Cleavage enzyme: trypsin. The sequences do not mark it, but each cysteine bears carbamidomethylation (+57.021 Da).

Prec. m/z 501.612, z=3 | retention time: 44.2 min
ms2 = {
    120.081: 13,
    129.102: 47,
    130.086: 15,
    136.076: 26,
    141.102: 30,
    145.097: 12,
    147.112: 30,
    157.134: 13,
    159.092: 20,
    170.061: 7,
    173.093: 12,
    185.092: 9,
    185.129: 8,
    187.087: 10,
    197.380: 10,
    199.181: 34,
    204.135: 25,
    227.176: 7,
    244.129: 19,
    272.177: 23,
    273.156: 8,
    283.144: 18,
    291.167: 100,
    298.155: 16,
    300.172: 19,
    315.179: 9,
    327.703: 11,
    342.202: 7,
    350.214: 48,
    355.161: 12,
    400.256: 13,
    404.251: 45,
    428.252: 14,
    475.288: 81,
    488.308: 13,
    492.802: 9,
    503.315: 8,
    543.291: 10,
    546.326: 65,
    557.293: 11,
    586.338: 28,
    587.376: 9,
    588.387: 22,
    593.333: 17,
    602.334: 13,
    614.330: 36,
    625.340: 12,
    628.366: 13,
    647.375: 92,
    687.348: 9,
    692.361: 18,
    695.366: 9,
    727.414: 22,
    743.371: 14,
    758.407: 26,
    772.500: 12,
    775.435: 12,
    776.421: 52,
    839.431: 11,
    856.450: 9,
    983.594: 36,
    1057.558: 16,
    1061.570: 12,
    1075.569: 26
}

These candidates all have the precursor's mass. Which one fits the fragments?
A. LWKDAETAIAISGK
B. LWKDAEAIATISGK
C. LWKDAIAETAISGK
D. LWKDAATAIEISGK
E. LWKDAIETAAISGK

Candidate E, LWKDAIETAAISGK. b and y ion matches: 12 for A, 11 for B, 13 for C, 10 for D and 16 for E.

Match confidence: 0.99
Annotated peaks: y1-H2O at 129.102, y1-NH3 at 130.086, int TA-CO at 145.097, y1 at 147.112, int AI-CO at 157.134, immonium W at 159.092, int TA at 173.093, int AI at 185.129, y2 at 204.135, int KD at 244.129, a2 at 272.177, y3-H2O at 273.156, y3 at 291.167, b2 at 300.172, y4 at 404.251, int KDAI at 428.252, y5 at 475.288, b4 at 543.291, y6 at 546.326, a5 at 586.338, y12-H2O^2+ at 593.333, y12^2+ at 602.334, b5 at 614.330, y7 at 647.375, y13^2+ at 695.366, b6 at 727.414, y8-H2O at 758.407, y8 at 776.421, b7-NH3 at 839.431, b7 at 856.450, y11-H2O at 1057.558, y11 at 1075.569